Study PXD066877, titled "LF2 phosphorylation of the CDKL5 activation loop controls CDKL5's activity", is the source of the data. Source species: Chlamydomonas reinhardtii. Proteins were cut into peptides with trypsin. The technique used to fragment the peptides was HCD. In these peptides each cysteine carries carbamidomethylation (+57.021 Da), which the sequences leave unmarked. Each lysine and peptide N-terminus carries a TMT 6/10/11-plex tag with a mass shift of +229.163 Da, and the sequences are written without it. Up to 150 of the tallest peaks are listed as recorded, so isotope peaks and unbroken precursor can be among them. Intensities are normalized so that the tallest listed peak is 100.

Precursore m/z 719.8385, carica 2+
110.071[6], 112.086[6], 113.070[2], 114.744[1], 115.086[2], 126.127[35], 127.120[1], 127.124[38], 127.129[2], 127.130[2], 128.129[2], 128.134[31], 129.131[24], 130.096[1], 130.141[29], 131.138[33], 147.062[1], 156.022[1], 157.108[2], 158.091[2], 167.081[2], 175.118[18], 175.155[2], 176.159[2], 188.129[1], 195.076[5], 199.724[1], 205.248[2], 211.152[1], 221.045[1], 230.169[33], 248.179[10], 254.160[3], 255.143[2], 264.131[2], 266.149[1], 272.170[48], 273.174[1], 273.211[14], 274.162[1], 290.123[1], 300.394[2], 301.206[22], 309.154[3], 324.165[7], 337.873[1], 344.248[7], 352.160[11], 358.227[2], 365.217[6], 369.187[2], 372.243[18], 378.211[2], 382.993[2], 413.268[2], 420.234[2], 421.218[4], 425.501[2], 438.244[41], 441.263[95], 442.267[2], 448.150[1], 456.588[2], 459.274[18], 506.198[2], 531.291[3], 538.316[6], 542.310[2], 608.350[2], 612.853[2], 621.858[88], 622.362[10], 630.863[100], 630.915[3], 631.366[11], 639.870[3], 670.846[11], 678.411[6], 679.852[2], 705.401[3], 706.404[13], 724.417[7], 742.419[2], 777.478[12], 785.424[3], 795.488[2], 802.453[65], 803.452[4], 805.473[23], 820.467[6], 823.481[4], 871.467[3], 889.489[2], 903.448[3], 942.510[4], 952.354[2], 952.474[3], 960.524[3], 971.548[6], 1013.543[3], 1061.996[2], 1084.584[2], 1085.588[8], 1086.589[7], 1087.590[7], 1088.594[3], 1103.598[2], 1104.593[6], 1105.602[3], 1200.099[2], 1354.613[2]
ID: AAS[Phospho]PPAVPS[Phospho]PR (confident)
Calculated mass: 1437.6621 Da; Error: +0.2 ppm; Matched intensity: 59%; Backbone bonds with an ion: 5 of 10; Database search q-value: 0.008; Source protein: Uncharacterized protein (CHLRE_07g350350v5, A8IU61); Position in protein: 583-593; Taxon: Chlamydomonas reinhardtii; Precursor neutral mass: 1437.662 Da; Order taken from the database: S3-V7, P8-S9
Assignments: 112.086: imm R-17; 126.127: reporter; 127.120: reporter; 127.124: reporter; 127.129: reporter; 127.130: reporter; 128.129: reporter; 128.134: reporter; 129.131: reporter; 130.141: reporter; 131.138: reporter; 157.108: y(1)-18; 158.091: y(1)-17; 175.118: y(1); 230.169: cleaved tag; 254.160: y(2)-18; 255.143: y(2)-17; 266.149: int PPA; 272.170: y(2); 273.174: y(2) M+1; 273.211: a(1); 301.206: b(1); 344.248: a(2); 365.217: int PPAV; 372.243: b(2); 438.244: y(4)-98; 441.263: b(3)-98; 442.267: b(3)-98 M+1; 538.316: b(4)-98; 608.350: y(6)-98; 670.846: prec-98^2; 705.401: y(7)-98; 706.404: b(6)-98; 802.453: y(8)-98; 803.452: y(8)-98 M+1; 805.473: b(7)-98; 903.448: b(7)